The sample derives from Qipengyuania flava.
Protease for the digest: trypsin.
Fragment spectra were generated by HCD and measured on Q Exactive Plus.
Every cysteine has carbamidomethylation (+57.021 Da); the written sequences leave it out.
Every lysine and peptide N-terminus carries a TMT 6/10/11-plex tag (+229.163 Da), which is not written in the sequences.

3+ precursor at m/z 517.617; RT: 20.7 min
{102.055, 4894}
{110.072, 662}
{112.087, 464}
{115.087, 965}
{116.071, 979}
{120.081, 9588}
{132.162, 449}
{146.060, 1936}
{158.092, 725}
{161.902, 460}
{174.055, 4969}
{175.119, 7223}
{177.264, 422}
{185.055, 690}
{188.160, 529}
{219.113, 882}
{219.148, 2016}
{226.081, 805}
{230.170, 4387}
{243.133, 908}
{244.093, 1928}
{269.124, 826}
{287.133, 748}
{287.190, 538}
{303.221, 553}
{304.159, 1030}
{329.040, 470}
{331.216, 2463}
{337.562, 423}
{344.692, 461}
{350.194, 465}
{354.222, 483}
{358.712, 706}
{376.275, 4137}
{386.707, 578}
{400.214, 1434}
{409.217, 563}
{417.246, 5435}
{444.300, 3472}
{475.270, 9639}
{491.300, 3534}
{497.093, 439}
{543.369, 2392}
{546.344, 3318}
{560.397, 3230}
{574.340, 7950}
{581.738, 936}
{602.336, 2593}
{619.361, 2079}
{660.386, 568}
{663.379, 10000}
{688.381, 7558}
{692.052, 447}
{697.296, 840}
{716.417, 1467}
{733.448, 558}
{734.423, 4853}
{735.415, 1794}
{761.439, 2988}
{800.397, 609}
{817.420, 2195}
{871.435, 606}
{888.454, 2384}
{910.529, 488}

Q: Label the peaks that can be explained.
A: 175.119 [y_1 +R], 304.159 [y_2 +E], 417.246 [y_3 +L], 663.379 [y_5 +FV], 734.423 [y_6 +A], 331.216 [b_1 +T], 475.270 [b_3 +SG], 574.340 [b_4 +V], 688.381 [b_5 +N], 817.420 [b_6 +E], 888.454 [b_7 +A], 158.092 [y_1-NH3], 287.133 [y_2-NH3], 400.214 [y_3-NH3], 716.417 [y_6-H2O], 358.712 [y_6-H2O++], 800.397 [b_6-NH3], 871.435 [b_7-NH3], 303.221 [a_1], 546.344 [a_4], 660.386 [a_5], 219.113 [int AF], 226.081 [int NE-H2O], 243.133 [int LE], 244.093 [int NE], 102.055 [Imm-E], 112.087 [Imm-R-NH3], 120.081 [Imm-F], 230.170 [cleaved tag]

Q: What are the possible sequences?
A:
1. TSGVNEAFVLER (0.99)

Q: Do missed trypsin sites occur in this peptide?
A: No, none.

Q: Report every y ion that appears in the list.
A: y1, y2, y3, y5 and y6.

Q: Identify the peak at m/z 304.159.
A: The ion observed at m/z 304.159 is y_2. It represents the last 2 residues (ER), charge 1+.

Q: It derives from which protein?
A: Protein-L-isoaspartate O-methyltransferase (D0Y83_03065, A0A222ERB1), residues 24 to 35 (other genes whose proteins hold it: 1).